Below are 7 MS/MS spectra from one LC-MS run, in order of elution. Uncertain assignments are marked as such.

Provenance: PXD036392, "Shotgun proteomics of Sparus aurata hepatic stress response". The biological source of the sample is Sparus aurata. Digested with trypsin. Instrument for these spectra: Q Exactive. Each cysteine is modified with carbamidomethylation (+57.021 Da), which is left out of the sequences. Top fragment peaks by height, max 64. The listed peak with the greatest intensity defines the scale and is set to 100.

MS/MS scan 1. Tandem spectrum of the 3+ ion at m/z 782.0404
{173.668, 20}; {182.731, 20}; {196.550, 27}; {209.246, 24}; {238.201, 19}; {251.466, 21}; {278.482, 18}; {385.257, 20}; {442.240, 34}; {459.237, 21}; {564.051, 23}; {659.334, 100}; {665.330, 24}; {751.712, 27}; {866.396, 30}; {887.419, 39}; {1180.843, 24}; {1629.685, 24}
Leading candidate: SNPSHLTELDLSYNNPGDSGVK 60% / something else 40%
Ions assigned:
659.334: y7
665.330: internal-PSHLTE
866.396: b8
887.419: y9

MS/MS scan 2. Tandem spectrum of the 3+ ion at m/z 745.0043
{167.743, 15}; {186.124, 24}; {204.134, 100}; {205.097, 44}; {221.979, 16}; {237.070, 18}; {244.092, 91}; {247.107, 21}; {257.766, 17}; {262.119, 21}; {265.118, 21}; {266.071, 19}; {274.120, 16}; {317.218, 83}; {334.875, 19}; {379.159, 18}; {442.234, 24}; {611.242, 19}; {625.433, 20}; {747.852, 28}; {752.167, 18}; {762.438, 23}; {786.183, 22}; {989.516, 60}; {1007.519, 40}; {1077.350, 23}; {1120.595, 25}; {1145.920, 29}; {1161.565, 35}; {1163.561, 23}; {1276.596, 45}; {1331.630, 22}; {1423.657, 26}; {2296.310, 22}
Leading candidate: GGEYGFGAAFDGDGDRNMVLGK 90%
Ions assigned:
186.124: y2-H2O
204.134: y2
205.097: internal-GF
244.092: b3
262.119: internal-GFG
317.218: y3
611.242: b6
747.852: y14++
989.516: y9
1161.565: y11
1276.596: y12
1423.657: y13

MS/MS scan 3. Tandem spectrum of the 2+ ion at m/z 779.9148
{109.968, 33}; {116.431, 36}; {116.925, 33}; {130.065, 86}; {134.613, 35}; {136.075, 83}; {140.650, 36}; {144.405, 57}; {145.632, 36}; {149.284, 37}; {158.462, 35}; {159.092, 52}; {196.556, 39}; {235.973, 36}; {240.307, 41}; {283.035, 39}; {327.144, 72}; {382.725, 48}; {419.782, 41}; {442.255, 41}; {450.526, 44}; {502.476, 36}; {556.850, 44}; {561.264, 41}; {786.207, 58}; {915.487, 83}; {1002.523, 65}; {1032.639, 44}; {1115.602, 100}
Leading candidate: WASVLSGVVVEQER 90%
Ions assigned:
159.092: immonium W
327.144: b3-H2O
561.264: y4
915.487: y8
1002.523: y9
1115.602: y10

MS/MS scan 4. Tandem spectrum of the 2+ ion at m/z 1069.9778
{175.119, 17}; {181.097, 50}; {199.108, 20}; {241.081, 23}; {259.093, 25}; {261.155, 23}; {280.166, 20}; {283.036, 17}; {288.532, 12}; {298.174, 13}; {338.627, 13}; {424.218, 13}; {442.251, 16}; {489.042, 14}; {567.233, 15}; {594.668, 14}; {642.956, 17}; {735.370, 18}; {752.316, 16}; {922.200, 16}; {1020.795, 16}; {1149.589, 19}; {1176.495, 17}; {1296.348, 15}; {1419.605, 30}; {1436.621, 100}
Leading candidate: EEFPTVPYTHWDFNDNK 90%
Ions assigned:
181.097: internal-PT-H2O
199.108: internal-PT
241.081: b2-H2O
259.093: b2
261.155: y2
280.166: internal-PTV-H2O
298.174: internal-PTV
752.316: y6
1176.495: y9
1419.605: y11-NH3
1436.621: y11

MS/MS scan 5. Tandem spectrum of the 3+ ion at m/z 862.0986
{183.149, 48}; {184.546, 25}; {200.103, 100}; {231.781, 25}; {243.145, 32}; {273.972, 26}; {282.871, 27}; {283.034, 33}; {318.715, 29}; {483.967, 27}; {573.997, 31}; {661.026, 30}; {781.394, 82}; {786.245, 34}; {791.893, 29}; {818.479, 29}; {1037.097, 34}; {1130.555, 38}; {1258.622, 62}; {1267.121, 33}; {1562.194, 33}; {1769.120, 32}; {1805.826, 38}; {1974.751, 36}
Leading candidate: GAAAPLISVATNEMGAYSVGPLHSDR 60% / something else 40%
Ions assigned:
200.103: b3
781.394: y7
1130.555: y10
1258.622: y12

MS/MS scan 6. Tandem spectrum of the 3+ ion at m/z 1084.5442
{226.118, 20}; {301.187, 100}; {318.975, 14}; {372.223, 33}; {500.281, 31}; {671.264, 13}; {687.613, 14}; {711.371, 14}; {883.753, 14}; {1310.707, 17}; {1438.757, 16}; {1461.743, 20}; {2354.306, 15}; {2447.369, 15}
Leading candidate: VASELESEGLMAEEAPAVQAQQQELLGAAPGK 60% / something else 40%
Ions assigned:
226.118: internal-APG
301.187: y3
372.223: y4
711.371: y14-NH3++
1310.707: y13
1438.757: y14

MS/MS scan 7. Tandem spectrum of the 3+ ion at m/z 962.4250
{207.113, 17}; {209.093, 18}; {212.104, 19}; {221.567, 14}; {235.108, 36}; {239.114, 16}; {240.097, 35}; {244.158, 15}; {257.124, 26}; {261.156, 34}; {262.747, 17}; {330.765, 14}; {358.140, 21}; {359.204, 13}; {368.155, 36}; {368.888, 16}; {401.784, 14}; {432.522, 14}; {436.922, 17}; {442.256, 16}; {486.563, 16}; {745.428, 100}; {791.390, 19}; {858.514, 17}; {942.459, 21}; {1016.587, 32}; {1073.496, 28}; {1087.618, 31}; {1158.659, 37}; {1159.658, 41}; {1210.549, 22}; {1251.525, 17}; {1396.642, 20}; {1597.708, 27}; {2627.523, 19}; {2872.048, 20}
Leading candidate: QQQSNSSTPEMAAEWHMLEEFYNK 90%
Ions assigned:
239.114: b2-H2O
240.097: b2-NH3
257.124: b2
261.156: y2
368.155: b3-NH3
942.459: y7
1073.496: y8
1210.549: y9
1396.642: y10
Likely also present: YAICSAVAASAIPALVMSK, 2+, precursor 962.01. Ions: b2 235.108, y7 745.428, y8 858.514, y10 1016.587, y11 1087.618, y12 1158.659